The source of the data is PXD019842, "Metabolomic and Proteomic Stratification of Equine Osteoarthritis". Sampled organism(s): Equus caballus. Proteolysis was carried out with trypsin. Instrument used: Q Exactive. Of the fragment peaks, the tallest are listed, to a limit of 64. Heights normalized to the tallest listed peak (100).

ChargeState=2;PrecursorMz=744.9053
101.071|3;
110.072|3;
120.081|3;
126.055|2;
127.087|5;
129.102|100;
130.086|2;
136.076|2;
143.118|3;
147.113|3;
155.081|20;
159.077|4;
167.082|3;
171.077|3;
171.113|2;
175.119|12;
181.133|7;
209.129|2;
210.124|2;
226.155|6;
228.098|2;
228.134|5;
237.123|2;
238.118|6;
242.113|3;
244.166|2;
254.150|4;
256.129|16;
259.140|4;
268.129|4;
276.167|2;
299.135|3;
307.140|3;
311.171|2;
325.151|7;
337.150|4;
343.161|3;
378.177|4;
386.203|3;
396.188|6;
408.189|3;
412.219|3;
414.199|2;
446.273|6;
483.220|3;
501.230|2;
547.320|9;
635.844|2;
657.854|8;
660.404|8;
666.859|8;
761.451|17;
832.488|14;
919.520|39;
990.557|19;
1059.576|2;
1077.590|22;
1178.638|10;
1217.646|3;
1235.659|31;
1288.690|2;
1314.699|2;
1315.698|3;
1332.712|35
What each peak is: 175.119 y1 | 276.167 y2 | 446.273 y4 | 547.320 y5 | 660.404 y6 | 761.451 y7 | 832.488 y8 | 919.520 y9 | 990.557 y10 | 1077.590 y11 | 1178.638 y12 | 1235.659 y13 | 1332.712 y14 | 666.859 y14^2 | 254.150 b2 | 311.171 b3 | 412.219 b4 | 1314.699 b14 | 259.140 y2-NH3 | 1059.576 y11-H2O | 1217.646 y13-H2O | 657.854 y14-H2O^2 | 129.102 a1 | 226.155 a2 | 127.087 internal PG-CO | 143.118 internal GL-CO | 155.081 internal PG | 159.077 internal GT | 171.113 internal GL | 238.118 internal PGT-H2O | 256.129 internal PGT | 343.161 internal PGTS | 414.199 internal PGTSA | 501.230 internal PGTSAS | 1315.698 b14 M+1
Suggested sequence: [Carbamidomethyl]-VPGTSASATLTGLTR
Match confidence: more likely than not